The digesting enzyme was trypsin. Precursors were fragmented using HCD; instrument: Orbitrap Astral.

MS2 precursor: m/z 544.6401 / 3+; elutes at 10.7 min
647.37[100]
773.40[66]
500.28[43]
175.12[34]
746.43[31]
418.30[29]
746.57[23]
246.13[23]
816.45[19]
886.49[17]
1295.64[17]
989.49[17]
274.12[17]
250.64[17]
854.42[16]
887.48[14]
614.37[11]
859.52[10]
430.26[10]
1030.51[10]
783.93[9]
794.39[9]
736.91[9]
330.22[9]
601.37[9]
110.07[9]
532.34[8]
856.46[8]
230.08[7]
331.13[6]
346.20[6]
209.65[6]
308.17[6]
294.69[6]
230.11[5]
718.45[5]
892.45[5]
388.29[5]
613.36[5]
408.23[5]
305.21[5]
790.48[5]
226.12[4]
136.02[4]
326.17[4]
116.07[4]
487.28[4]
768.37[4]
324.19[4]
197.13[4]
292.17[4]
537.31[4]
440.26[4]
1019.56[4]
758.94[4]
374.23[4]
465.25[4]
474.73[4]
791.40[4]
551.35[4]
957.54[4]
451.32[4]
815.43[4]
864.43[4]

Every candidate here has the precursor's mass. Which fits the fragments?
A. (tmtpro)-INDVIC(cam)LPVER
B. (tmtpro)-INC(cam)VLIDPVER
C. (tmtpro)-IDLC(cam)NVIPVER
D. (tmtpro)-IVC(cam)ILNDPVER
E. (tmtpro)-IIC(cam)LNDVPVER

Candidate A.

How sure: high, 99%
Identified fragments: b_3 (647.37) | y_6 (773.40) | y_4 (500.28) | y_1 (175.12) | b_4 (746.43) | b_1 (418.30) | internal IC(cam)-CO (246.13) | parent++ (816.45) | y_7 (886.49) | internal IC(cam) (274.12) | y_4++ (250.64) | b_5 (859.52) | b_2 (532.34) | internal ND (230.08) | y_5 (613.36) | whole tag (305.21) | internal PVE (326.17) | internal PV (197.13) | b_6 (1019.56)